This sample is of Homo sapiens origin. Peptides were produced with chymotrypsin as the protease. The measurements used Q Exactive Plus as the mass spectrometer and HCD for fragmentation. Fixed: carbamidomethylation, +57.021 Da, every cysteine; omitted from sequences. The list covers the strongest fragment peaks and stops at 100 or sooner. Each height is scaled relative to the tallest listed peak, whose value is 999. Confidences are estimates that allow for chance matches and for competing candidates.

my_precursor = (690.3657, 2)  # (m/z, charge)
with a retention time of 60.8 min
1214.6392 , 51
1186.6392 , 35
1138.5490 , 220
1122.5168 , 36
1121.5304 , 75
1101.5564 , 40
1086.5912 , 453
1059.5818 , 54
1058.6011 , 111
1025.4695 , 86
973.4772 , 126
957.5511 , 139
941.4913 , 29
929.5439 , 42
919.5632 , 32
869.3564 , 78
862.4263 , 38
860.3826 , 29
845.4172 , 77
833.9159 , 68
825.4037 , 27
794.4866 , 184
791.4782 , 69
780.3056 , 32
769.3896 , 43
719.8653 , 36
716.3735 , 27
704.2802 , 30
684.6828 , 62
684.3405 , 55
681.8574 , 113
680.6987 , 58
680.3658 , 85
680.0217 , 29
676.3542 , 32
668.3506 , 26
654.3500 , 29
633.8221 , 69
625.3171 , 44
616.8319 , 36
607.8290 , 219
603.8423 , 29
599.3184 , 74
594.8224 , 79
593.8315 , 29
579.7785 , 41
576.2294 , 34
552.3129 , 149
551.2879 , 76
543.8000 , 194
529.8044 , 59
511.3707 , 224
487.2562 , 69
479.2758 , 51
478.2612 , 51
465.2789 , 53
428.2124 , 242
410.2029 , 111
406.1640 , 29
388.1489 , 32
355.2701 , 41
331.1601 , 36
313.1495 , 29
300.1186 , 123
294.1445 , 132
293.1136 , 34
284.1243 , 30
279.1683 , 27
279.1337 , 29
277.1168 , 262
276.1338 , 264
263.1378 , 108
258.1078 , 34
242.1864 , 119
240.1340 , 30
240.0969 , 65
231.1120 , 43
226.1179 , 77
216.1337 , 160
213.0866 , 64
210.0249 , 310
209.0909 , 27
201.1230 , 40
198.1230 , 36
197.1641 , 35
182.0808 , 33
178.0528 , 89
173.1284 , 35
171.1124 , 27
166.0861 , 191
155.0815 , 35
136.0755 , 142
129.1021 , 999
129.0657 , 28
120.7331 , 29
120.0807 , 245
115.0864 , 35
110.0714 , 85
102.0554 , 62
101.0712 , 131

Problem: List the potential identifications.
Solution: IKIRPGEYEQF
Estimated confidence: 99%

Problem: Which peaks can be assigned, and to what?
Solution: imm. Q 101.0712; imm. E 102.0554; imm. F 120.0807; imm. Y 136.0755; y1 166.0861; b2 242.1864; y2-18 276.1338; y2-17 277.1168; internal PGE 284.1243; y2 294.1445; b3 355.2701; y3-17 406.1640; b8^2 479.2758; b4 511.3707; b9^2 543.8000; internal PGEYE 576.2294; b10-17^2 599.3184; b10^2 607.8290; y10-17^2 625.3171; y10^2 633.8221; precursor-17^2 681.8574; b7 794.4866; b8 957.5511; y8 1025.4695; a9 1058.6011; b9 1086.5912; y9-17 1121.5304; y9 1138.5490

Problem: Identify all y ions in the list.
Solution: y1, y2, y8, y9 and y10.